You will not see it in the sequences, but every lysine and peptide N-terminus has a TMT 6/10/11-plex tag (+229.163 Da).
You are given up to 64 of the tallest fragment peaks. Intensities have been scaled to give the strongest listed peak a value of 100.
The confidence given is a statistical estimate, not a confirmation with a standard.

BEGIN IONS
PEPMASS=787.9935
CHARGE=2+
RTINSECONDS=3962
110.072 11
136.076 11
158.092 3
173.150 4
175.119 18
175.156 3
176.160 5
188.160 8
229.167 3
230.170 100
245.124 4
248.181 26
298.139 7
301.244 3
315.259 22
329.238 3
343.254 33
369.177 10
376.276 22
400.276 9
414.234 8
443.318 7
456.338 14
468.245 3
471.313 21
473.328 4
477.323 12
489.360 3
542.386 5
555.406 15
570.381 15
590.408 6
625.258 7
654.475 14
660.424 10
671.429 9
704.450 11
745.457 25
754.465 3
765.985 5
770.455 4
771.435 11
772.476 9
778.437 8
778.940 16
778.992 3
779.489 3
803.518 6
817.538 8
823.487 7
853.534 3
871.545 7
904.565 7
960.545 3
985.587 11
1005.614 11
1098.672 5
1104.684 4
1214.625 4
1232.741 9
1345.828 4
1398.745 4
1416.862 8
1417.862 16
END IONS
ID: LGAVTTVNLTK - confident, 99%
Calculated monoisotopic mass: 1573.9809 Da; Mass error: -5.4 ppm; Bonds covered: 10 of 10; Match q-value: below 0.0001; Source protein: N-acyl-aliphatic-L-amino acid amidohydrolase (ACY1, F6R8T8); Taxon: Equus caballus; Residues whose order the peaks leave open: none
Annotated peaks:
whole tag: 230.170
a1: 315.259
b1: 343.254
y1: 376.276
b2: 400.276
a3: 443.318
b3: 471.313
y2: 477.323
a4: 542.386
b4: 570.381
y3: 590.408
b5: 671.429
y4: 704.450
b6-H2O: 754.465
b6: 772.476
p-H2O++: 778.992
p-NH3++: 779.489
y5: 803.518
b7-H2O: 853.534
b7: 871.545
y6: 904.565
b8: 985.587
y7: 1005.614
b9: 1098.672
y8: 1104.684
y10: 1232.741

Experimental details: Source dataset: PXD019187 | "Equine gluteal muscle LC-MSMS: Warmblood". This one is from Equus caballus. Sample conditions: strain: Warmblood; material: gluteus medius muscle; mixed groups: myofibrillar myopathy and control horses in one TMT10 set; extract: RIPA buffer protein extract, tryptic peptides. The protein sample was treated with trypsin for digestion. Measurements were performed with Q Exactive HF as the instrument.